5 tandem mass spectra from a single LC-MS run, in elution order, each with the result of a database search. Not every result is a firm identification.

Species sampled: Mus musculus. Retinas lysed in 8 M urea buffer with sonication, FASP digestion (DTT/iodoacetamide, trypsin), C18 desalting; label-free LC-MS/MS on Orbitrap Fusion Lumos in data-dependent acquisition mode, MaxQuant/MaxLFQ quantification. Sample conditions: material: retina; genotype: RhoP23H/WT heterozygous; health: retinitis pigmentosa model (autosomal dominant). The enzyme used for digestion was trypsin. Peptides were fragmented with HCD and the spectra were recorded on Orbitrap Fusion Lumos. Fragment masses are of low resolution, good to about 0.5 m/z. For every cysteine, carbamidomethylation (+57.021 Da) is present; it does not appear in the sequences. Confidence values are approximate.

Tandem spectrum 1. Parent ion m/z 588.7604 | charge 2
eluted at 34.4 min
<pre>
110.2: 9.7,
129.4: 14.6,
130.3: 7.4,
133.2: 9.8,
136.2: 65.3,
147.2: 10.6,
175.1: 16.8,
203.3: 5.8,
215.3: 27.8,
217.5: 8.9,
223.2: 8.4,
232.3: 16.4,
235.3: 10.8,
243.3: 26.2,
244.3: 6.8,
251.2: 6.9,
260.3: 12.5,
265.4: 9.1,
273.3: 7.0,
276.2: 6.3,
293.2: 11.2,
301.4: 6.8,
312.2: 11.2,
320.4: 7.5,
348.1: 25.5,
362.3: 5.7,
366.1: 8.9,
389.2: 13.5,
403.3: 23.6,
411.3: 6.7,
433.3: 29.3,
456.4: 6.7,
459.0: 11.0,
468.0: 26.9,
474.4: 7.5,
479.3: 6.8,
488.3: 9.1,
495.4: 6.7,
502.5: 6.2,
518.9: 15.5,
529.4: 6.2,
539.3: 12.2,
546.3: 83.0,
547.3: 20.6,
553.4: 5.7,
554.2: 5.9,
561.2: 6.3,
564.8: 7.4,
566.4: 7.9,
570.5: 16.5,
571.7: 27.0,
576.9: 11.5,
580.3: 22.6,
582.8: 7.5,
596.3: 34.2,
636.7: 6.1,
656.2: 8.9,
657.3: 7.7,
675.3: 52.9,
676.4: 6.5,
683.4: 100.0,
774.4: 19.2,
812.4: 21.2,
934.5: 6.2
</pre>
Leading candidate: LECVEPNCR
Match probability: 80%
Neutral mass: 1175.506 Da
Fragment assignments:
<pre>
110.2: 9.7 ?,
129.4: 14.6 ?,
130.3: 7.4 ?,
133.2: 9.8 ?,
136.2: 65.3 ?,
147.2: 10.6 ?,
175.1: 16.8 y1,
203.3: 5.8 ?,
215.3: 27.8 ?,
217.5: 8.9 ?,
223.2: 8.4 ?,
232.3: 16.4 ?,
235.3: 10.8 ?,
243.3: 26.2 b2,
244.3: 6.8 ?,
251.2: 6.9 ?,
260.3: 12.5 ?,
265.4: 9.1 ?,
273.3: 7.0 ?,
276.2: 6.3 ?,
293.2: 11.2 ?,
301.4: 6.8 ?,
312.2: 11.2 ?,
320.4: 7.5 ?,
348.1: 25.5 ?,
362.3: 5.7 ?,
366.1: 8.9 ?,
389.2: 13.5 ?,
403.3: 23.6 b3,
411.3: 6.7 ?,
433.3: 29.3 ?,
456.4: 6.7 ?,
459.0: 11.0 ?,
468.0: 26.9 y7++,
474.4: 7.5 ?,
479.3: 6.8 ?,
488.3: 9.1 ?,
495.4: 6.7 ?,
502.5: 6.2 ?,
518.9: 15.5 ?,
529.4: 6.2 y4-NH3,
539.3: 12.2 ?,
546.3: 83.0 y4,
547.3: 20.6 y4 13C,
553.4: 5.7 ?,
554.2: 5.9 ?,
561.2: 6.3 ?,
564.8: 7.4 ?,
566.4: 7.9 ?,
570.5: 16.5 ?,
571.7: 27.0 ?,
576.9: 11.5 ?,
580.3: 22.6 ?,
582.8: 7.5 ?,
596.3: 34.2 ?,
636.7: 6.1 ?,
656.2: 8.9 ?,
657.3: 7.7 ?,
675.3: 52.9 y5,
676.4: 6.5 y5 13C,
683.4: 100.0 ?,
774.4: 19.2 y6,
812.4: 21.2 ?,
934.5: 6.2 y7
</pre>

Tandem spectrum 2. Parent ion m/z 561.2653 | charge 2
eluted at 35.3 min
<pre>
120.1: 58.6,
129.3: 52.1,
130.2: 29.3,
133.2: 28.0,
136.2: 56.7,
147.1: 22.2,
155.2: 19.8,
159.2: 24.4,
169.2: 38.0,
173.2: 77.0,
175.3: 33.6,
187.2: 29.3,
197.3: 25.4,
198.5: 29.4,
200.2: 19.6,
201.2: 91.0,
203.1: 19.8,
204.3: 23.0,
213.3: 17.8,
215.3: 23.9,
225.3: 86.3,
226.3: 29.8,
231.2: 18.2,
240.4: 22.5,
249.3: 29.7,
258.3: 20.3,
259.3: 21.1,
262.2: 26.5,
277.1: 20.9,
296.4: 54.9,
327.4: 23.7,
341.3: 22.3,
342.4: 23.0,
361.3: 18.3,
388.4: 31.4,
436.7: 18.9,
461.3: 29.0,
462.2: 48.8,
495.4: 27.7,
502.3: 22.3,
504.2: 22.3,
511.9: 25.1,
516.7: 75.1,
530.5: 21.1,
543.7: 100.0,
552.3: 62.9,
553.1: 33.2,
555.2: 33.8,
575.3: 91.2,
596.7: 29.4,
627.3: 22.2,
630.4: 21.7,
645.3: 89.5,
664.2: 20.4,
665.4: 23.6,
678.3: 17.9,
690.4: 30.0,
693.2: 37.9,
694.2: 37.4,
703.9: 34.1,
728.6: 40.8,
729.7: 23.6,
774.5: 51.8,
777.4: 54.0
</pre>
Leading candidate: AEFEEQNVR
Match probability: 85%
Error: +1.0 ppm
Explained intensity: 23%
Neutral mass: 1120.516 Da
Residues whose order the peaks leave open: A1-E2, E5-Q6, N7-V8
Fragment assignments:
<pre>
120.1: 58.6 F immonium,
129.3: 52.1 ?,
130.2: 29.3 ?,
133.2: 28.0 ?,
136.2: 56.7 ?,
147.1: 22.2 ?,
155.2: 19.8 ?,
159.2: 24.4 ?,
169.2: 38.0 ?,
173.2: 77.0 a2,
175.3: 33.6 y1,
187.2: 29.3 ?,
197.3: 25.4 ?,
198.5: 29.4 ?,
200.2: 19.6 ?,
201.2: 91.0 b2,
203.1: 19.8 ?,
204.3: 23.0 ?,
213.3: 17.8 ?,
215.3: 23.9 ?,
225.3: 86.3 ?,
226.3: 29.8 ?,
231.2: 18.2 ?,
240.4: 22.5 ?,
249.3: 29.7 ?,
258.3: 20.3 ?,
259.3: 21.1 ?,
262.2: 26.5 ?,
277.1: 20.9 ?,
296.4: 54.9 ?,
327.4: 23.7 ?,
341.3: 22.3 ?,
342.4: 23.0 ?,
361.3: 18.3 ?,
388.4: 31.4 y3,
436.7: 18.9 ?,
461.3: 29.0 y7++,
462.2: 48.8 ?,
495.4: 27.7 ?,
502.3: 22.3 ?,
504.2: 22.3 ?,
511.9: 25.1 ?,
516.7: 75.1 ?,
530.5: 21.1 ?,
543.7: 100.0 ?,
552.3: 62.9 precursor-H2O++,
553.1: 33.2 ?,
555.2: 33.8 ?,
575.3: 91.2 ?,
596.7: 29.4 ?,
627.3: 22.2 ?,
630.4: 21.7 ?,
645.3: 89.5 y5,
664.2: 20.4 ?,
665.4: 23.6 ?,
678.3: 17.9 ?,
690.4: 30.0 ?,
693.2: 37.9 ?,
694.2: 37.4 ?,
703.9: 34.1 ?,
728.6: 40.8 ?,
729.7: 23.6 ?,
774.5: 51.8 y6,
777.4: 54.0 ?
</pre>

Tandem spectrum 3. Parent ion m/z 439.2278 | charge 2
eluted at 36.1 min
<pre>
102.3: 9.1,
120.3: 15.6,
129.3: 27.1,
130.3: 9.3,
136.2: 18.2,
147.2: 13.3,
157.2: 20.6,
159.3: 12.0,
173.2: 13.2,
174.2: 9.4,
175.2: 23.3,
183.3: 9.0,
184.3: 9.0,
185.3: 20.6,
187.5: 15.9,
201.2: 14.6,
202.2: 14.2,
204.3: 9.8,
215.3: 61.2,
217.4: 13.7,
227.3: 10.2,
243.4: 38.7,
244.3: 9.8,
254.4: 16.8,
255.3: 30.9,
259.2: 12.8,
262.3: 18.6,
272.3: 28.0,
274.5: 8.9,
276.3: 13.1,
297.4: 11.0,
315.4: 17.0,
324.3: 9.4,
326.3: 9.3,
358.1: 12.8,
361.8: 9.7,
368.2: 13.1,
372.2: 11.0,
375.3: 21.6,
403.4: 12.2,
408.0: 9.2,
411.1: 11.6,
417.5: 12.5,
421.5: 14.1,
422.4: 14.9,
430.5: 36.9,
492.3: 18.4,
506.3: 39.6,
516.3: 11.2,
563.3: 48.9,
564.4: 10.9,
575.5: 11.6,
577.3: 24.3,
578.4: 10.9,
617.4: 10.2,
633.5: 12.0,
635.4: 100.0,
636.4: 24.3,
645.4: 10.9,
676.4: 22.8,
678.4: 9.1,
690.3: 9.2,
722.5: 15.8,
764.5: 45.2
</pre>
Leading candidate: LEEMVTR
Match probability: 95%
Error: +4.0 ppm
Explained intensity: 37%
Neutral mass: 876.441 Da
Residues whose order the peaks leave open: none
Fragment assignments:
<pre>
102.3: 9.1 ?,
120.3: 15.6 ?,
129.3: 27.1 ?,
130.3: 9.3 ?,
136.2: 18.2 ?,
147.2: 13.3 ?,
157.2: 20.6 ?,
159.3: 12.0 ?,
173.2: 13.2 ?,
174.2: 9.4 ?,
175.2: 23.3 y1,
183.3: 9.0 ?,
184.3: 9.0 ?,
185.3: 20.6 ?,
187.5: 15.9 ?,
201.2: 14.6 ?,
202.2: 14.2 ?,
204.3: 9.8 ?,
215.3: 61.2 a2,
217.4: 13.7 ?,
227.3: 10.2 ?,
243.4: 38.7 b2,
244.3: 9.8 ?,
254.4: 16.8 ?,
255.3: 30.9 ?,
259.2: 12.8 y2-NH3,
262.3: 18.6 ?,
272.3: 28.0 ?,
274.5: 8.9 ?,
276.3: 13.1 y2,
297.4: 11.0 ?,
315.4: 17.0 ?,
324.3: 9.4 ?,
326.3: 9.3 ?,
358.1: 12.8 ?,
361.8: 9.7 ?,
368.2: 13.1 ?,
372.2: 11.0 b3,
375.3: 21.6 y3,
403.4: 12.2 ?,
408.0: 9.2 ?,
411.1: 11.6 ?,
417.5: 12.5 ?,
421.5: 14.1 ?,
422.4: 14.9 ?,
430.5: 36.9 precursor-H2O++,
492.3: 18.4 ?,
506.3: 39.6 y4,
516.3: 11.2 ?,
563.3: 48.9 ?,
564.4: 10.9 ?,
575.5: 11.6 ?,
577.3: 24.3 ?,
578.4: 10.9 ?,
617.4: 10.2 y5-H2O,
633.5: 12.0 ?,
635.4: 100.0 y5,
636.4: 24.3 y5 13C,
645.4: 10.9 ?,
676.4: 22.8 ?,
678.4: 9.1 ?,
690.3: 9.2 ?,
722.5: 15.8 ?,
764.5: 45.2 y6
</pre>

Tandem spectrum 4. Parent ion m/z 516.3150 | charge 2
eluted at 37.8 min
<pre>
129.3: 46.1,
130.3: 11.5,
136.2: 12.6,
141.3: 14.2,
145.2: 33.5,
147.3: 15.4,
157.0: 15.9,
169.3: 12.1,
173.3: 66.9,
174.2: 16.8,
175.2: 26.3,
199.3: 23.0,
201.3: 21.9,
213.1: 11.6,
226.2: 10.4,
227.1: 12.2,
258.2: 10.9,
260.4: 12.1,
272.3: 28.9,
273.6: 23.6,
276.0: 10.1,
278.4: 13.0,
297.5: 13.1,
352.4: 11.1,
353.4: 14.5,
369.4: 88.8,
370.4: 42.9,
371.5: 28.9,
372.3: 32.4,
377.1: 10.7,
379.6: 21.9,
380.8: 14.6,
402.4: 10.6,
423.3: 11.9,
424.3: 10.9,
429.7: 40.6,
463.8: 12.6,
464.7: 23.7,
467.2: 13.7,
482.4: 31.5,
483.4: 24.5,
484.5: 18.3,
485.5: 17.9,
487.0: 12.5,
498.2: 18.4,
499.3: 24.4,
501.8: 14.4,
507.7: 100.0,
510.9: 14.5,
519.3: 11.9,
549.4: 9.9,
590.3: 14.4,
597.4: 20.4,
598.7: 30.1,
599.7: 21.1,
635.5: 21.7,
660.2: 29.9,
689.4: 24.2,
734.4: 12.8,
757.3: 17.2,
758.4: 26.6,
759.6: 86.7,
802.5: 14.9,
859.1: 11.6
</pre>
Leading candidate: KTLVAFPQK
Match probability: 85%
Error: -2.0 ppm
Explained intensity: 18%
Neutral mass: 1030.615 Da
Residues whose order the peaks leave open: K1-T2, Q8-K9
Fragment assignments:
<pre>
129.3: 46.1 ?,
130.3: 11.5 ?,
136.2: 12.6 ?,
141.3: 14.2 ?,
145.2: 33.5 ?,
147.3: 15.4 ?,
157.0: 15.9 ?,
169.3: 12.1 ?,
173.3: 66.9 ?,
174.2: 16.8 ?,
175.2: 26.3 ?,
199.3: 23.0 ?,
201.3: 21.9 ?,
213.1: 11.6 b2-NH3,
226.2: 10.4 ?,
227.1: 12.2 ?,
258.2: 10.9 ?,
260.4: 12.1 y4++,
272.3: 28.9 ?,
273.6: 23.6 ?,
276.0: 10.1 ?,
278.4: 13.0 ?,
297.5: 13.1 ?,
352.4: 11.1 ?,
353.4: 14.5 ?,
369.4: 88.8 ?,
370.4: 42.9 ?,
371.5: 28.9 ?,
372.3: 32.4 y3,
377.1: 10.7 ?,
379.6: 21.9 ?,
380.8: 14.6 ?,
402.4: 10.6 ?,
423.3: 11.9 ?,
424.3: 10.9 ?,
429.7: 40.6 ?,
463.8: 12.6 ?,
464.7: 23.7 ?,
467.2: 13.7 ?,
482.4: 31.5 ?,
483.4: 24.5 ?,
484.5: 18.3 ?,
485.5: 17.9 ?,
487.0: 12.5 ?,
498.2: 18.4 ?,
499.3: 24.4 ?,
501.8: 14.4 ?,
507.7: 100.0 precursor-H2O++,
510.9: 14.5 ?,
519.3: 11.9 y4,
549.4: 9.9 ?,
590.3: 14.4 y5,
597.4: 20.4 ?,
598.7: 30.1 ?,
599.7: 21.1 ?,
635.5: 21.7 ?,
660.2: 29.9 b6,
689.4: 24.2 y6,
734.4: 12.8 ?,
757.3: 17.2 b7,
758.4: 26.6 ?,
759.6: 86.7 ?,
802.5: 14.9 y7,
859.1: 11.6 ?
</pre>

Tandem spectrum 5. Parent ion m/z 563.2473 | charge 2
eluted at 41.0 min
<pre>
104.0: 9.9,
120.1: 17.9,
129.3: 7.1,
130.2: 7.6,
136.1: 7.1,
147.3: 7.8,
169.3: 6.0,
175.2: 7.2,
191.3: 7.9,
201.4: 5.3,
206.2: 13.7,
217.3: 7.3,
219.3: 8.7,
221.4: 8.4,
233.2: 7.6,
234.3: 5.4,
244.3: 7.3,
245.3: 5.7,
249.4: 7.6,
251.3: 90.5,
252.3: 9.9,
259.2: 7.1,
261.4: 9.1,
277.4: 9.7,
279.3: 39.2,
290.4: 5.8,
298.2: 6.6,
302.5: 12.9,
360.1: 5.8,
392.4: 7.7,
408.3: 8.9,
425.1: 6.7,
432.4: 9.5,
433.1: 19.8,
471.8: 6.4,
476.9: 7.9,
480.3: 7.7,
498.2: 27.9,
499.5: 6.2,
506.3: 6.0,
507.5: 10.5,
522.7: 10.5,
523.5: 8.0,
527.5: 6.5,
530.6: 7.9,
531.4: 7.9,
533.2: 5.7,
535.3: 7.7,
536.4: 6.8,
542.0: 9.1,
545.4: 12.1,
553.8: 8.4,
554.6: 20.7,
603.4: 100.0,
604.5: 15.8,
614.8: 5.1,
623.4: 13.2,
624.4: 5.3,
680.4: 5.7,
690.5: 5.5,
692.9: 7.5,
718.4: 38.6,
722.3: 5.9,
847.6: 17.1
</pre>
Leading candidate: MFEDPETTR
Match probability: 80%
Neutral mass: 1124.480 Da
Fragment assignments:
<pre>
104.0: 9.9 ?,
120.1: 17.9 F immonium,
129.3: 7.1 ?,
130.2: 7.6 ?,
136.1: 7.1 ?,
147.3: 7.8 ?,
169.3: 6.0 ?,
175.2: 7.2 y1,
191.3: 7.9 ?,
201.4: 5.3 ?,
206.2: 13.7 ?,
217.3: 7.3 ?,
219.3: 8.7 ?,
221.4: 8.4 ?,
233.2: 7.6 ?,
234.3: 5.4 ?,
244.3: 7.3 ?,
245.3: 5.7 ?,
249.4: 7.6 ?,
251.3: 90.5 a2,
252.3: 9.9 ?,
259.2: 7.1 y2-NH3,
261.4: 9.1 ?,
277.4: 9.7 ?,
279.3: 39.2 b2,
290.4: 5.8 ?,
298.2: 6.6 ?,
302.5: 12.9 y5++,
360.1: 5.8 ?,
392.4: 7.7 ?,
408.3: 8.9 b3,
425.1: 6.7 ?,
432.4: 9.5 ?,
433.1: 19.8 ?,
471.8: 6.4 ?,
476.9: 7.9 ?,
480.3: 7.7 ?,
498.2: 27.9 ?,
499.5: 6.2 ?,
506.3: 6.0 ?,
507.5: 10.5 ?,
522.7: 10.5 ?,
523.5: 8.0 ?,
527.5: 6.5 ?,
530.6: 7.9 ?,
531.4: 7.9 ?,
533.2: 5.7 ?,
535.3: 7.7 ?,
536.4: 6.8 ?,
542.0: 9.1 ?,
545.4: 12.1 ?,
553.8: 8.4 ?,
554.6: 20.7 precursor-H2O++,
603.4: 100.0 y5,
604.5: 15.8 y5 13C,
614.8: 5.1 ?,
623.4: 13.2 ?,
624.4: 5.3 ?,
680.4: 5.7 ?,
690.5: 5.5 ?,
692.9: 7.5 ?,
718.4: 38.6 y6,
722.3: 5.9 ?,
847.6: 17.1 y7
</pre>